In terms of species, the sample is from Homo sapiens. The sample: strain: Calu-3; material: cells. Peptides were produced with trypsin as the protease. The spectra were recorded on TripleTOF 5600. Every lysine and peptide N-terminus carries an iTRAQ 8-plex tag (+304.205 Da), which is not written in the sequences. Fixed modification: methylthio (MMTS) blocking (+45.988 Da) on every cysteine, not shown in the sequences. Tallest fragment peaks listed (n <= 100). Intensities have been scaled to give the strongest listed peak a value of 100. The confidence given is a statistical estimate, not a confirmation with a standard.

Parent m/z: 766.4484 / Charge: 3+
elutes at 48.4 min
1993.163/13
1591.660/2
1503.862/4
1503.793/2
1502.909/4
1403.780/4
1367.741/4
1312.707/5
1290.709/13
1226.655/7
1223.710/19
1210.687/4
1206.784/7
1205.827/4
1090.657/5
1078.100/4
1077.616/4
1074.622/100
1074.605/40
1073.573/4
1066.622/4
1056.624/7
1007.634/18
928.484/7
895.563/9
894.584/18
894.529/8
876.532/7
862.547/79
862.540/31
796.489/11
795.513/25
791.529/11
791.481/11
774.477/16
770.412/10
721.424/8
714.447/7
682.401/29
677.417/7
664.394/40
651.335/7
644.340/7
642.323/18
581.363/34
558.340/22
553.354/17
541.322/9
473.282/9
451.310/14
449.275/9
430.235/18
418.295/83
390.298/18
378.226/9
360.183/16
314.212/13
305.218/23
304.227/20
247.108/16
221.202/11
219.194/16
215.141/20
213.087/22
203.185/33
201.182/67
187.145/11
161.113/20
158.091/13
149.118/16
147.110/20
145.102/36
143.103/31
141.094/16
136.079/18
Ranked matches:
#1 LYTLVLTDPDAPSRK, confident
Modifications: only the fixed ones | Calculated mass: 2296.3252 Da | Error: -0.8 ppm | Matched intensity: 34% | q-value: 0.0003 | Source protein: Phosphatidylethanolamine-binding protein 1 (PEBP1, P30086) | Residues: 63-77 | Protein's organism: Homo sapiens
Peak assignments: 451.31 [y1] | 862.54 [y5] | 1074.62 [y7] | 1290.71 [y9] | 1403.78 [y10] | 418.30 [b1] | 581.36 [b2] | 682.40 [b3] | 1007.63 [b6] | 1223.71 [b8] | 677.42 [y3-NH3] | 774.48 [y4-NH3] | 1056.62 [y7-H2O] | 664.39 [b3-H2O] | 876.53 [b5-H2O] | 390.30 [a1] | 553.35 [a2]